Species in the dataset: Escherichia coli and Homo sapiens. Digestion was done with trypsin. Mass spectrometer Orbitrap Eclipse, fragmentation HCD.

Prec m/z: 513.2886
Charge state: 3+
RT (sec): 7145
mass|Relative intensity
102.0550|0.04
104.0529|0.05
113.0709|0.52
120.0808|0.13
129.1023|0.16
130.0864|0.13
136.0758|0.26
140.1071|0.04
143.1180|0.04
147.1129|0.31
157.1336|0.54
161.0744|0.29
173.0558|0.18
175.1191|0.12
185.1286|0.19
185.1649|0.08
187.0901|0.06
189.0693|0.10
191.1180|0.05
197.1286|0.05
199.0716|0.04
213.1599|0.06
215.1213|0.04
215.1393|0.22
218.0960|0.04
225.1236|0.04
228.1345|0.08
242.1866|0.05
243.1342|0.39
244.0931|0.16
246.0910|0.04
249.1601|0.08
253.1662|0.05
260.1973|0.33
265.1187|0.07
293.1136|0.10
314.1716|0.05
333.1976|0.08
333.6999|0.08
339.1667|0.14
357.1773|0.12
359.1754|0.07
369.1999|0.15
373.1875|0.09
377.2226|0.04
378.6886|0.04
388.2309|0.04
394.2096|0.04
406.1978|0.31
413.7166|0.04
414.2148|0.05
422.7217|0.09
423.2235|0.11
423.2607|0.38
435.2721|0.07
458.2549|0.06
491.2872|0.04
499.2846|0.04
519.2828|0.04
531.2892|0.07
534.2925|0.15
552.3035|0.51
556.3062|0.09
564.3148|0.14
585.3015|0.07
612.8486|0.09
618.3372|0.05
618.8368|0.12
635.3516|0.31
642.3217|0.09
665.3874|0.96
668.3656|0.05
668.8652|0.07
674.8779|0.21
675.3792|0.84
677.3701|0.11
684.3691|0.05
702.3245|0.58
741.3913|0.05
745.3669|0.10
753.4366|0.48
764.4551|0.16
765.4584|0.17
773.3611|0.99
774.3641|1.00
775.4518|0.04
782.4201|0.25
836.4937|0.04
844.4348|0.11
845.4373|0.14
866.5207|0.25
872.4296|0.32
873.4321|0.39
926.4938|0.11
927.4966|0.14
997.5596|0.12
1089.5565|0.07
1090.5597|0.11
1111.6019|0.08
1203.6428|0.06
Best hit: ALELNMLSLK[Propionyl]GHR
Chance of being right: 75%
Annotation: {"102.06": "Imm-E", "104.05": "Imm-M", "157.13": "a2", "175.12": "y1", "185.13": "b2", "314.17": "b3", "369.20": "y3", "377.22": "y6^2+", "499.28": "y8^2+", "556.31": "y9^2+", "612.85": "y10^2+", "668.37": "y11-H2O^2+", "668.87": "y11-H2O^2+ isotope", "677.37": "y11^2+", "753.44": "y6", "866.52": "y7", "997.56": "y8", "1111.60": "y9"}